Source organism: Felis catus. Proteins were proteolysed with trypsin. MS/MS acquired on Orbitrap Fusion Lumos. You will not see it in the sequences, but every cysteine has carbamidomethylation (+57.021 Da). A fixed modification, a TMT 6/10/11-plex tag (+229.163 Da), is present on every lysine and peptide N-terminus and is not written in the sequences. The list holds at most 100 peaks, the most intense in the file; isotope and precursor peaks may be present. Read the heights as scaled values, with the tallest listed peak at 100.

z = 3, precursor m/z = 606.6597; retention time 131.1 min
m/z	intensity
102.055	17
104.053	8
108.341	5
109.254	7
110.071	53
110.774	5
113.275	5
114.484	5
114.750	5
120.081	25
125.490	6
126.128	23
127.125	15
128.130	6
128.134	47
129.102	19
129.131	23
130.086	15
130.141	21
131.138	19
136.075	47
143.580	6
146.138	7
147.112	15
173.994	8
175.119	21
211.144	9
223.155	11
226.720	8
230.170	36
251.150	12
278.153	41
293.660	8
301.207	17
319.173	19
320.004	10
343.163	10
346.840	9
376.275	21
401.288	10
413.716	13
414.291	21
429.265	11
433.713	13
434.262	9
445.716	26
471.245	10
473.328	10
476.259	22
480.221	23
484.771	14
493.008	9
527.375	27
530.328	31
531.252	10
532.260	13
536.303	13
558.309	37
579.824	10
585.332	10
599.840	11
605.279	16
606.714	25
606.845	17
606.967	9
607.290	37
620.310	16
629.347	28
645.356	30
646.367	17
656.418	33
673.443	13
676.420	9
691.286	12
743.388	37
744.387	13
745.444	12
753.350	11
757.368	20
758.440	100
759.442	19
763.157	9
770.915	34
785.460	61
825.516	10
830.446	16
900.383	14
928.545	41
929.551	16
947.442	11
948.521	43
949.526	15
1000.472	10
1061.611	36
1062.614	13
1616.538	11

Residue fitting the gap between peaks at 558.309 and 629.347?
The step is 71.038; alanine (A) has residue mass 71.037 and matches it.

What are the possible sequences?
{"AQEANM[Oxidation]GLLDEILR": "99%"}

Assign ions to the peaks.
175.119 = y1; 401.288 = y3; 530.328 = y4; 645.356 = y5; 758.440 = y6; 928.545 = y8; 301.207 = b1; 429.265 = b2; 558.309 = b3; 629.347 = b4; 743.388 = b5; 947.442 = b7; 471.245 = int(LLDE); 102.055 = imm(E); 104.053 = imm(M); 230.170 = whole tag; 126.128 = reporter; 127.125 = reporter; 128.130 = reporter; 128.134 = reporter; 129.131 = reporter; 130.141 = reporter; 131.138 = reporter; 744.387 = b5 isotope; 759.442 = y6 isotope; 929.551 = y8 isotope

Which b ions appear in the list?
b1, b2, b3, b4, b5 and b7.

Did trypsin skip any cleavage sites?
The peptide contains none.

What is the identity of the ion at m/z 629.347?
The m/z 629.347 peak is b4, meaning the first 4 residues (AQEA), charge 1+.

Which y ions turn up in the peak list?
y1, y3, y4, y5, y6 and y8.